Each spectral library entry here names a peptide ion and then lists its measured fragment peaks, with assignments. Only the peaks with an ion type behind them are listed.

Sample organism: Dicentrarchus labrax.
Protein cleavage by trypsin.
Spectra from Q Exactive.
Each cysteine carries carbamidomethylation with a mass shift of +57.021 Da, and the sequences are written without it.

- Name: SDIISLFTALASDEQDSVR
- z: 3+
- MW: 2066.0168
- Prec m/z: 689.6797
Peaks
145.097 : 3 (internal TA-CO); 157.133 : 10 (internal AL-CO); 158.092 : 4 (y(1)-NH3); 159.076 : 4 (internal AS)
173.092 : 7 (internal TA); 173.128 : 11 (internal IS-CO); 175.071 : 14 (a(2)); 175.119 : 24 (y(1))
183.113 : 3 (internal IS-H2O); 185.128 : 9 (internal AL); 199.181 : 7 (internal II-CO); 201.123 : 12 (internal IS)
203.066 : 24 (b(2)); 217.082 : 3 (internal DE-CO); 221.128 : 3 (internal FT-CO); 227.175 : 3 (internal II)
231.113 : 12 (internal FT-H2O); 233.165 : 3 (internal LF-CO); 245.076 : 4 (internal DE); 249.123 : 6 (internal FT)
261.160 : 4 (internal LF); 274.187 : 5 (y(2)); 286.176 : 6 (internal TAL); 288.155 : 8 (a(3))
296.196 : 10 (internal IIS-H2O); 302.149 : 10 (internal FTA-H2O); 314.207 : 3 (internal IIS); 316.150 : 49 (b(3))
320.160 : 4 (internal FTA); 348.191 : 4 (internal SLF); 357.213 : 3 (internal TALA); 361.219 : 40 (y(3))
401.239 : 4 (a(4)); 403.145 : 2 (internal ASDE); 411.223 : 3 (b(4)-H2O); 429.234 : 8 (b(4))
433.243 : 4 (internal LFTA); 449.239 : 3 (internal SLFT); 476.246 : 23 (y(4)); 498.255 : 12 (b(5)-H2O)
516.265 : 7 (b(5)); 587.276 : 6 (y(5)-NH3); 604.304 : 29 (y(5)); 611.339 : 7 (b(6)-H2O)
715.335 : 10 (y(6)-H2O); 733.347 : 46 (y(6)); 776.418 : 2 (b(7)); 830.360 : 3 (y(7)-H2O)
831.352 : 3 (y(7)-NH3); 848.373 : 36 (y(7)); 859.454 : 3 (b(8)-H2O); 877.466 : 3 (b(8))
917.395 : 7 (y(8)-H2O); 930.496 : 7 (b(9)-H2O); 935.405 : 100 (y(8)); 948.501 : 3 (b(9))
988.431 : 13 (y(9)-H2O); 1006.442 : 81 (y(9)); 1101.513 : 6 (y(10)-H2O); 1119.526 : 34 (y(10))
1172.550 : 4 (y(11)-H2O); 1190.564 : 17 (y(11)); 1273.598 : 3 (y(12)-H2O); 1291.612 : 15 (y(12))
1438.676 : 5 (y(13))
END
Assignment confidence: 99%

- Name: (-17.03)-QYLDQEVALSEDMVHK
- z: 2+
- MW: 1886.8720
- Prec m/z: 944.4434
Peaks
130.086 : 5 (y(1)-NH3); 136.076 : 7 (imm. Y); 147.113 : 9 (y(1)); 183.113 : 8 (internal LS-H2O)
201.124 : 7 (internal LS); 229.118 : 27 (internal LD); 230.113 : 3 (internal QE-CO); 237.135 : 7 (internal VH)
240.098 : 5 (internal QE-H2O); 244.093 : 28 (internal DQ); 247.108 : 4 (a(2)); 258.109 : 30 (internal QE)
266.161 : 31 (y(2)-H2O); 275.103 : 3 (b(2)); 284.172 : 57 (y(2)); 332.109 : 4 (internal SED)
355.125 : 3 (internal DQE-H2O); 357.177 : 29 (internal LDQ); 360.192 : 11 (a(3)); 368.175 : 2 (internal MVH)
373.135 : 29 (internal DQE); 383.240 : 11 (y(3)); 388.187 : 45 (b(3)); 463.149 : 3 (internal SEDM)
472.205 : 5 (internal DQEV); 475.219 : 5 (a(4)); 486.220 : 9 (internal LDQE); 503.214 : 46 (b(4))
514.281 : 19 (y(4)); 520.241 : 16 (internal YLDQ); 613.260 : 3 (b(5)-H2O); 629.307 : 14 (y(5))
631.272 : 29 (b(5)); 684.336 : 5 (y(12)-H2O^2); 684.829 : 4 (y(12)-NH3^2); 742.303 : 14 (b(6)-H2O)
743.290 : 5 (b(6)-NH3); 758.350 : 15 (y(6)); 760.314 : 90 (b(6)); 827.374 : 8 (y(7)-H2O)
841.374 : 4 (b(7)-H2O); 845.382 : 68 (y(7)); 859.384 : 14 (b(7)); 930.418 : 7 (b(8))
940.457 : 5 (y(8)-H2O); 958.466 : 47 (y(8)); 1011.494 : 9 (y(9)-H2O); 1029.504 : 100 (y(9))
1110.562 : 5 (y(10)-H2O); 1128.573 : 50 (y(10)); 1239.604 : 8 (y(11)-H2O); 1257.616 : 24 (y(11))
1368.647 : 7 (y(12)-NH3); 1385.677 : 3 (y(12)); 1500.698 : 5 (y(13))
END
Assignment confidence: 99%

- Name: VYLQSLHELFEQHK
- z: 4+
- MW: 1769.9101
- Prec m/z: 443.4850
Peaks
129.102 : 5 (y(1)-H2O); 130.086 : 4 (y(1)-NH3); 136.076 : 100 (imm. Y); 147.113 : 5 (y(1))
198.088 : 2 (internal QS-H2O); 216.098 : 1 (internal QS); 235.144 : 24 (a(2)); 239.114 : 1 (internal HE-CO)
242.150 : 4 (internal LQ); 249.098 : 4 (internal HE-H2O); 249.160 : 21 (internal YL-CO); 251.150 : 2 (internal LH)
263.139 : 4 (b(2)); 266.161 : 7 (y(2)-H2O); 267.109 : 5 (internal HE); 277.118 : 1 (internal FE)
277.155 : 3 (internal YL); 284.172 : 10 (y(2)); 311.171 : 3 (internal LQS-H2O); 320.172 : 2 (internal SLH-H2O)
329.182 : 3 (internal LQS); 338.182 : 4 (internal SLH); 362.182 : 1 (internal LHE-H2O); 380.192 : 2 (internal LHE)
394.219 : 3 (y(3)-H2O); 395.168 : 2 (internal EQH); 395.203 : 3 (y(3)-NH3); 412.230 : 2 (y(3))
466.241 : 1 (internal QSLH); 467.224 : 4 (internal SLHE); 523.262 : 2 (y(4)-H2O); 525.264 : 1 (y(8)-H2O^2)
525.761 : 2 (y(8)-H2O^2 M+1); 534.267 : 7 (y(8)^2); 541.272 : 4 (y(4)); 542.237 : 2 (internal FEQH)
590.809 : 1 (y(9)^2); 634.324 : 5 (y(10)^2); 670.328 : 2 (y(5)-H2O); 680.347 : 1 (b(11)^2)
688.340 : 8 (y(5)); 689.345 : 9 (y(11)-H2O^2); 689.843 : 11 (y(11)-NH3^2); 698.355 : 3 (y(11)^2)
754.898 : 1 (y(12)^2); 755.397 : 2 (y(12)^2 M+1); 783.415 : 2 (y(6)-H2O); 801.425 : 9 (y(6))
912.456 : 2 (y(7)-H2O); 930.467 : 9 (y(7)); 1067.526 : 5 (y(8))
END
Assignment confidence: 99%

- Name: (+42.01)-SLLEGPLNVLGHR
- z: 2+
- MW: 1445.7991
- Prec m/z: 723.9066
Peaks
102.055 : 12 (a(1)); 175.119 : 18 (y(1)); 215.139 : 19 (a(2)); 225.123 : 91 (b(2)-H2O)
243.134 : 92 (b(2)); 300.155 : 7 (internal LEG); 312.178 : 5 (y(2)); 328.223 : 17 (a(3))
356.217 : 46 (b(3)); 369.198 : 23 (y(3)); 453.270 : 8 (y(8)^2); 481.779 : 14 (y(9)^2)
482.283 : 33 (y(4)); 485.262 : 6 (b(4)); 537.297 : 4 (y(10)-H2O^2); 542.282 : 6 (b(5))
546.301 : 6 (y(10)^2); 581.352 : 12 (y(5)); 602.844 : 5 (y(11)^2); 695.393 : 19 (y(6))
808.480 : 7 (y(7)); 905.531 : 47 (y(8)); 945.526 : 6 (y(9)-NH3); 962.552 : 100 (y(9))
1073.588 : 7 (y(10)-H2O); 1091.595 : 61 (y(10)); 1204.684 : 9 (y(11))
END
Assignment confidence: 99%